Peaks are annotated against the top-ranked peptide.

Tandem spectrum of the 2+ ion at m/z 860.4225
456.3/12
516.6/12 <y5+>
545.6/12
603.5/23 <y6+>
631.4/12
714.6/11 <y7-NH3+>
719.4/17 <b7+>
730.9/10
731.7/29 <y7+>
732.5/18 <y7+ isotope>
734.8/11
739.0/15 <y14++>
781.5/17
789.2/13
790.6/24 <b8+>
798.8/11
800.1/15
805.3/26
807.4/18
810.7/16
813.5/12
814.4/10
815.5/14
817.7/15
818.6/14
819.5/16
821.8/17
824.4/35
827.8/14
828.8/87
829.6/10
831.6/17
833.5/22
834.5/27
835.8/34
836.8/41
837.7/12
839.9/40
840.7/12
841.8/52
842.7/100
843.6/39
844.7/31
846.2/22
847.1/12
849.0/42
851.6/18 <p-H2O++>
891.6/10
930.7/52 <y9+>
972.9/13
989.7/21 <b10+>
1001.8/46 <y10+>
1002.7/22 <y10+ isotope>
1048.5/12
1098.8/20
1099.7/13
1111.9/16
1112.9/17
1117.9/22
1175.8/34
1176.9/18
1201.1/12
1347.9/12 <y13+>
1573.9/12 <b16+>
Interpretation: SGVEM[Oxidation]AQAAQQSGQALK
ID confidence: secure, 99%
Modified residues: oxidation on M5
Chemical formula: C69H118N22O27S
Monoisotopic mass: 1718.8257 Da
Matched intensity: 23%
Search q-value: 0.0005
Precursor neutral mass: 1718.830 Da
Stretches of unproven order: S1-V3, M5-Q7, A9-Q10, G13-L16

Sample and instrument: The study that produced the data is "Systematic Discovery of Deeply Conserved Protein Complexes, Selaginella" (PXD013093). Derived from Selaginella moellendorffii. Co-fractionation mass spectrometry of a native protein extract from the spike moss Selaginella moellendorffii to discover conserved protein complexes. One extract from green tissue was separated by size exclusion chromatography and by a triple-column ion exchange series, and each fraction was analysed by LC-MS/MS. Conditions of this sample: run type: fraction series; material: green tissue; extract: native protein extract, size exclusion chromatography; fraction: SEC fraction 23. Enzymatic digestion was performed using trypsin. The mass spectrometer was Orbitrap Fusion Lumos. The fragment scans are low resolution (about ±0.5 m/z).